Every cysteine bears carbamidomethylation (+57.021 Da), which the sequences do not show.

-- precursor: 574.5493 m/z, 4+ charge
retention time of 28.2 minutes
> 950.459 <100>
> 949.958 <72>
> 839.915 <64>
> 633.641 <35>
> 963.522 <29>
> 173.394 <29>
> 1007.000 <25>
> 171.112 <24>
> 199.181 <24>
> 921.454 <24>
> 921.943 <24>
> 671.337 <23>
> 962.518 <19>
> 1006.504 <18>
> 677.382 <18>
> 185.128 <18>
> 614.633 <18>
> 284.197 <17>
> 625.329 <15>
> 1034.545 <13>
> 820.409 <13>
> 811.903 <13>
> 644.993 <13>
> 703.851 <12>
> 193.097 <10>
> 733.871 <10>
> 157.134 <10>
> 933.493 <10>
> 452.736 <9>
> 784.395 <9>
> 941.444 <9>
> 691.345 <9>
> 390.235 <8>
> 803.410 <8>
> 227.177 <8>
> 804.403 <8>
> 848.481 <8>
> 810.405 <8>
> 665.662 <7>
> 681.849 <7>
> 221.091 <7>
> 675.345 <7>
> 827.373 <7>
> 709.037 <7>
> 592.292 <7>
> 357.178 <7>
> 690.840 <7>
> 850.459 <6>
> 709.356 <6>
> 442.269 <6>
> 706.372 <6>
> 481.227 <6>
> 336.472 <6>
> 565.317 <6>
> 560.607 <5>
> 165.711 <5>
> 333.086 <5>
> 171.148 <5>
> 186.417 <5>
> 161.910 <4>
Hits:
1. VAIIGYGSQGHAHALN(deam)LSDSGVK | probable
Calculated mass: 2294.1655 Da
Precursor error: +1.1 ppm
Bonds covered: 11 of 22
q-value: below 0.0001
Protein: Ketol-acid reductoisomerase (NADP(+)) (ilvC, A0A0D8FW30)
Location: 20-42
Observed mass: 2294.168 Da
Stretches of unproven order: V1-A2, G7-Q9, H11-A14, N16-L17, S18-D19, S20-K23
Labelled peaks: internal AI-CO 157.134, b2 171.112, internal AI 185.128, internal II-CO 199.181, internal II 227.177, b3 284.197, y4 390.235, y6 592.292, y18(3+) 614.633, y19(3+) 633.641, y20(3+) 671.337, y13(2+) 675.345, b14(2+) 681.849, y14(2+) 703.851, y21(3+) 709.037, y8 820.409, y17(2+) 839.915, y18(2+) 921.454, y9 933.493, y19-NH3(2+) 941.444, y19(2+) 949.958, y19(2+)+i 950.459, y20(2+) 1006.504, y20(2+)+i 1007.000

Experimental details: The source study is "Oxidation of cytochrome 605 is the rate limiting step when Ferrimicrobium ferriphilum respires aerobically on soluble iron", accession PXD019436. The origin of the sample is Ferrimicrobium acidiphilum DSM 19497. Cleavage enzyme: trypsin. Tandem mass spectra were obtained on Orbitrap Fusion by means of HCD fragmentation.